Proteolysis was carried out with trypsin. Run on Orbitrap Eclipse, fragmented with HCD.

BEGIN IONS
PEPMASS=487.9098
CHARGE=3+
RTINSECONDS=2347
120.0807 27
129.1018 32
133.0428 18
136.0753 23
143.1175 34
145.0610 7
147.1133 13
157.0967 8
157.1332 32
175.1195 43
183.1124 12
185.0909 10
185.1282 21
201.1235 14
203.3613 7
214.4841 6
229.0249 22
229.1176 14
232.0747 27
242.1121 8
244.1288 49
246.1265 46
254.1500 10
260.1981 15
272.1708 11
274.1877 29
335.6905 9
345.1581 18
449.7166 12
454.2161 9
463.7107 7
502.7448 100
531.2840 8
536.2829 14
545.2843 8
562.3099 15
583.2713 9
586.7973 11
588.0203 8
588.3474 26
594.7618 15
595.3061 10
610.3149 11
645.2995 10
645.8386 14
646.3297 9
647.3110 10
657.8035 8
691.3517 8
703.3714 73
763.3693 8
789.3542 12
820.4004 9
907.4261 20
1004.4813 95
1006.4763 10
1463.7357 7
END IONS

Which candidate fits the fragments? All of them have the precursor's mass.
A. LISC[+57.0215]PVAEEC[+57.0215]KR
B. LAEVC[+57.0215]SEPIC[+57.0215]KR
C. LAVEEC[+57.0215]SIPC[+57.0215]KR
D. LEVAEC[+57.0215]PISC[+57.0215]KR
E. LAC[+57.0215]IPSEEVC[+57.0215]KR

LAC[+57.0215]IPSEEVC[+57.0215]KR, option E. Matched b and y fragment ions: 1 for A, 3 for B, 3 for C, 1 for D and 10 for E.

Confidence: 0.99
Fragment ions:
133.0428 imm. C(cam)
157.1332 a2
175.1195 y1
185.1282 b2
345.1581 b3
454.2161 y7^2
502.7448 y8^2
545.2843 y4-NH3
562.3099 y4
691.3517 y5
820.4004 y6
907.4261 y7
1004.4813 y8